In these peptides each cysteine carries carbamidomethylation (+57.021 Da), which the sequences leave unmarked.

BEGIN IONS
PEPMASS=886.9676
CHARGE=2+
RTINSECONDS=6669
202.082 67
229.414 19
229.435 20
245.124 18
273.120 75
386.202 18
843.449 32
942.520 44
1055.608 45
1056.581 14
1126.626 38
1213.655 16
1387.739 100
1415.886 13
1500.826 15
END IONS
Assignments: b2 = 202.08, a3 = 245.12, b3 = 273.12, b4 = 386.20, y7 = 843.45, y8 = 942.52, y9 = 1055.61, y10 = 1126.63, y11 = 1213.66, y13 = 1387.74, y14 = 1500.83
Suggested sequence: NSAISSSAIVSSIHLMR - very strong, 99%
Calculated mass: 1771.9251 Da
Precursor error: -2.5 ppm
Share of listed intensity explained: 88%
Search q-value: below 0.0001
Source protein: Probable coatomer subunit gamma (copg-1, Q22498)
Residues: 148-164
Species: Caenorhabditis elegans
Measured neutral mass: 1771.921 Da
Stretches of unproven order: N1-S2, S11-R17

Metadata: Species sampled: Caenorhabditis elegans. Protease: trypsin. The mass spectrometer used was Q Exactive HF, with HCD as the fragmentation method.